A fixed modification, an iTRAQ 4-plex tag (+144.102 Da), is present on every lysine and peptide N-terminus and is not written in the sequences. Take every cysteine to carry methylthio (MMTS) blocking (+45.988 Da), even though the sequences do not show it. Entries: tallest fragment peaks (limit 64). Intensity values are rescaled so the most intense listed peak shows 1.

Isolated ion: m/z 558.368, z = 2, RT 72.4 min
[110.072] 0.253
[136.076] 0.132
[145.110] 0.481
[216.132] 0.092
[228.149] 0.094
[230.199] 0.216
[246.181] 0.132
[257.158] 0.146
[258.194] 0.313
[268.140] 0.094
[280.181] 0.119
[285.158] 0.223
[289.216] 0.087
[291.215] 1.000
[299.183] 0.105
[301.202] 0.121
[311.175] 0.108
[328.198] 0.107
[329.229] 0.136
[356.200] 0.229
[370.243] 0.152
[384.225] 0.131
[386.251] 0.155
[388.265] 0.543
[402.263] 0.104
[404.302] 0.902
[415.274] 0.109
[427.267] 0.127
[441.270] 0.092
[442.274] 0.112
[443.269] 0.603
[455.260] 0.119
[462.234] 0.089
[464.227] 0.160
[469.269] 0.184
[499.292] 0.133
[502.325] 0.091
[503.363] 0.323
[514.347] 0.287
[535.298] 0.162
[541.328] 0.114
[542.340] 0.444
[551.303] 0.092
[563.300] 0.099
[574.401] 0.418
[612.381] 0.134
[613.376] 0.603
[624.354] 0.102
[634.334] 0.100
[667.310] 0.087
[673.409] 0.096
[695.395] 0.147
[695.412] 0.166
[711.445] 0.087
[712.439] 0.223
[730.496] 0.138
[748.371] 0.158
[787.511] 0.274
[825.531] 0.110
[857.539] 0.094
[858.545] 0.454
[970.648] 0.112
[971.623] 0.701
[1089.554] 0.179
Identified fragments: [(291.22, "y1 +K"), (404.30, "y2 +I"), (503.36, "y3 +V"), (574.40, "y4 +A"), (730.50, "y6 +GV"), (787.51, "y7 +G"), (858.55, "y8 +A"), (258.19, "b1 +L"), (329.23, "b2 +A"), (386.25, "b3 +G"), (443.27, "b4 +G"), (542.34, "b5 +V"), (613.38, "b6 +A"), (712.44, "b7 +V"), (825.53, "b8 +I"), (230.20, "a1"), (415.27, "a4"), (514.35, "a5"), (145.11, "whole tag")]
Proposed sequence: LAGGVAVIK (0.99)
Intensity explained: 52%
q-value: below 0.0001
Source protein: Chaperonin GroEL (groEL, B5EN19)
Location: 372-380
Protein's organism: Acidithiobacillus ferrooxidans
Precursor neutral mass: 1114.721 Da

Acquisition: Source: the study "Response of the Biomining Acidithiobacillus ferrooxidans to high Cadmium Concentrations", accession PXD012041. The sample material stems from Acidithiobacillus ferrooxidans ATCC 53993. The sample: strain: ATCC 53993; material: cells; itraq mix: control (114), adapted to 100 mM CdSO4 (115), 60 min shock in 75 mM CdSO4 (116). Protease for the digest: trypsin. MS used: TripleTOF 5600.